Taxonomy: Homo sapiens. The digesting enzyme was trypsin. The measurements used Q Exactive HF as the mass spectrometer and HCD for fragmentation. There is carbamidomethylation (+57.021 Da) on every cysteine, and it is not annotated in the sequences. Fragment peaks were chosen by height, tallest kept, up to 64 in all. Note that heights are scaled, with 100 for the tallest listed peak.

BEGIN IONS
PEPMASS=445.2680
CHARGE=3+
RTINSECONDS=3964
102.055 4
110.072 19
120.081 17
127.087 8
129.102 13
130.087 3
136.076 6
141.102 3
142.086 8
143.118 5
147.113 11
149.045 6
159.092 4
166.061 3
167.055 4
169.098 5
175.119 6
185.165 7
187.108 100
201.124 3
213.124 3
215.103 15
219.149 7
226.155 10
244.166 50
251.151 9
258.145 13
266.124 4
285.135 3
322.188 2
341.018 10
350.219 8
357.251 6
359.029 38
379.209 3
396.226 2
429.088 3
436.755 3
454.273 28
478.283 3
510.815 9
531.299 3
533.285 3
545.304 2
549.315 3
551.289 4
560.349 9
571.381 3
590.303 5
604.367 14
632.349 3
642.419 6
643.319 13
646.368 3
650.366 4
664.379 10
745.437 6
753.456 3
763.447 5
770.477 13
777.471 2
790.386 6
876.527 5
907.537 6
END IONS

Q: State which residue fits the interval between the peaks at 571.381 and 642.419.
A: The match is alanine (A): gap 71.038, residue mass 71.037.

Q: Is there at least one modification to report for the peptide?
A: No modification to report.

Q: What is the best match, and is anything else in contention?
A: {"DVVLHQATILPK": 0.99}

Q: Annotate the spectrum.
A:
  110.072 Imm-H
  129.102 y1-H2O
  130.087 y1-NH3
  147.113 y1
  187.108 a2
  215.103 b2
  226.155 y2-H2O
  244.166 y2
  251.151 int LH
  266.124 int HQ
  350.219 int VLH
  357.251 y3
  379.209 int LHQ
  454.273 y8++
  510.815 y9++
  560.349 y10++
  571.381 y5
  642.419 y6
  753.456 y7-NH3
  770.477 y7
  907.537 y8

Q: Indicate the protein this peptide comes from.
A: Fatty acid synthase (FASN, P49327), residues 916 to 927.

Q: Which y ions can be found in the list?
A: y1, y2, y3, y5, y6, y7, y8, y9 and y10.